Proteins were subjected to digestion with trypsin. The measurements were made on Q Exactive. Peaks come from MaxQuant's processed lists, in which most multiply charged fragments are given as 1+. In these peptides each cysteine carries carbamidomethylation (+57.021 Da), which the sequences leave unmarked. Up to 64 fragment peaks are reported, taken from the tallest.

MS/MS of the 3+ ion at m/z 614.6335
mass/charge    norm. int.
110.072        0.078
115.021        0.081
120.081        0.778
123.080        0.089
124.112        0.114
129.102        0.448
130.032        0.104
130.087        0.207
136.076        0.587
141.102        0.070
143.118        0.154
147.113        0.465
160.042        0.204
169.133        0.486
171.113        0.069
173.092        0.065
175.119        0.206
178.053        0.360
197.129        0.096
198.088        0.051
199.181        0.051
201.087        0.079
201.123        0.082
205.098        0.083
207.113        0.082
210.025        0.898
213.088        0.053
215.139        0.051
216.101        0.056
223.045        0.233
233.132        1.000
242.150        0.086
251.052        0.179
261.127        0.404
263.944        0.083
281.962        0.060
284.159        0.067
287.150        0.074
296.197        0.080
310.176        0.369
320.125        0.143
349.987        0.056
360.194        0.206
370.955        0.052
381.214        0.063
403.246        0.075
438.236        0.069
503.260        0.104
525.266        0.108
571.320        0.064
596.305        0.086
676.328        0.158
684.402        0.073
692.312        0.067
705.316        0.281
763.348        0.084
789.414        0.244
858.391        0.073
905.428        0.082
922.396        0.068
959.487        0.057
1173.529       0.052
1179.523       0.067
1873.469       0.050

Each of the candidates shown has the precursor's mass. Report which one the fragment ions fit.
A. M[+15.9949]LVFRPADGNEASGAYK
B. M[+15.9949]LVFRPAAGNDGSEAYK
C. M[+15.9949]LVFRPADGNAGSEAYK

Choose A, M[+15.9949]LVFRPADGNEASGAYK.

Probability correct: 99%
Labelled peaks: 120.081: imm(F); 129.102: y1-H2O; 130.087: y1-NH3; 136.076: imm(Y); 147.113: y1; 197.129: b2-CH4SO; 233.132: a2; 261.127: b2; 296.197: b3-CH4SO; 310.176: y2; 360.194: b3; 381.214: y3; 403.246: internal-VFR; 438.236: y4; 525.266: y5; 596.305: y6; 1179.523: y12